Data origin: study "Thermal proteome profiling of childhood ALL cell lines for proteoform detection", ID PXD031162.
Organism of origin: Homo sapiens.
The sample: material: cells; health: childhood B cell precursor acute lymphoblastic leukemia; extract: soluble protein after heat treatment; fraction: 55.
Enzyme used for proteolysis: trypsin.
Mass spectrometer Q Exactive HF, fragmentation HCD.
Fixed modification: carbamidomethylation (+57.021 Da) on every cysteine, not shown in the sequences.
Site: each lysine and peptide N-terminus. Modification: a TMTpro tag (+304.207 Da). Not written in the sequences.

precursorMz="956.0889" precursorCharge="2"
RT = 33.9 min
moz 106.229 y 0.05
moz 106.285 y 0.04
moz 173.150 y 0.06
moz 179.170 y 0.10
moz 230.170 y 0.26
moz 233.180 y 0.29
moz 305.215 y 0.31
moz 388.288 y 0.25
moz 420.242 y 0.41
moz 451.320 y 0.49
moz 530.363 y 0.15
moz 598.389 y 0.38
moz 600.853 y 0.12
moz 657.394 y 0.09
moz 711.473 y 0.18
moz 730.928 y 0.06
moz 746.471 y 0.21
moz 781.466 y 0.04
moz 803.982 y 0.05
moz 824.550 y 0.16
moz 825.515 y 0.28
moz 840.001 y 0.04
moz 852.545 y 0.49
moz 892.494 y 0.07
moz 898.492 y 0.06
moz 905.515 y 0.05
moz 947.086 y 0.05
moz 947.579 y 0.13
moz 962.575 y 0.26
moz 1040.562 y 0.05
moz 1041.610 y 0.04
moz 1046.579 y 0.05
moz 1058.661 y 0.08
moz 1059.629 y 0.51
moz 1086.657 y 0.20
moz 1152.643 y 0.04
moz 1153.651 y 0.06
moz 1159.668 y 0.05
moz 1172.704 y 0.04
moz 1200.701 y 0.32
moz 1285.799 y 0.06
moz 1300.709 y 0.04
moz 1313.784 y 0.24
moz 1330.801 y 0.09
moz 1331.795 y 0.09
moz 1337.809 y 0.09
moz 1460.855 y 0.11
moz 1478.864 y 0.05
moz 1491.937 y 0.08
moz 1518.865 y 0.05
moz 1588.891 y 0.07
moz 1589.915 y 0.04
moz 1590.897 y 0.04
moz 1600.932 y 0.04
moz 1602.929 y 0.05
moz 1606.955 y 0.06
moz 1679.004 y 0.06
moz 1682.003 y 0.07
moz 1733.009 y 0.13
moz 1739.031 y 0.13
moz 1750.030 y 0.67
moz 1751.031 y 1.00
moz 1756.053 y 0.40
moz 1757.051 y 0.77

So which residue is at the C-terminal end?
K, that is, lysine.

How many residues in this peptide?
8 residues.

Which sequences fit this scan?
1) DKPHNIFK, 0.99

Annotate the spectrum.
305.215: tag ion, 420.242: b1, 451.320: y1, 530.363: KP internal, 598.389: y2, 600.853: b5^2, 657.394: b6^2, 711.473: y3, 730.928: b7^2, 746.471: y7^2, 781.466: KPHN internal, 824.550: a2, 825.515: y4, 852.545: b2, 947.086: prec-18^2, 947.579: prec-17^2, 962.575: y5, 1058.661: a4, 1059.629: y6, 1086.657: b4, 1172.704: a5, 1200.701: b5, 1313.784: b6, 1460.855: b7, 1491.937: y7

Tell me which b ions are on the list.
b1, b2, b4, b5, b6 and b7.